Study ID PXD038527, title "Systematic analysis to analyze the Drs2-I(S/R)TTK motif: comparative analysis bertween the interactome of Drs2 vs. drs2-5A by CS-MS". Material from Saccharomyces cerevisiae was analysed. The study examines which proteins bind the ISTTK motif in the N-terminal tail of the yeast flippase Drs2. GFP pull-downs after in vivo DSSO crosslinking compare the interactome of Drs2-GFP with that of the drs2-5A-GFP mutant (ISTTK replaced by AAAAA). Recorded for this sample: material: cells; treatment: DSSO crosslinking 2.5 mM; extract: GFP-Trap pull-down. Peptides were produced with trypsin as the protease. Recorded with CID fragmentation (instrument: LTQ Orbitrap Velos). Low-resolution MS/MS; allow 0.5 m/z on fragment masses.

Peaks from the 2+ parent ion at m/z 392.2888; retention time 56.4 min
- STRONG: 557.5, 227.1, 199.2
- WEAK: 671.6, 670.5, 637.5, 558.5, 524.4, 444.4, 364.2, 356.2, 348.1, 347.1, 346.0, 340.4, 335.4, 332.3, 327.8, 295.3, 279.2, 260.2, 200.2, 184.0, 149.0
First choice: LLLAILK
Confidence: weak, 50%
Runners-up: LILAILK, weak, 50%
Precursor neutral mass: 782.563 Da
Matched peaks for the leading candidate: 260.2 -> y2, 444.4 -> y4, 557.5 -> y5, 279.2 -> y5^2, 670.5 -> y6, 227.1 -> b2, 340.4 -> b3, 524.4 -> b5, 637.5 -> b6, 199.2 -> a2, 558.5 -> y5 13C, 671.6 -> y6 13C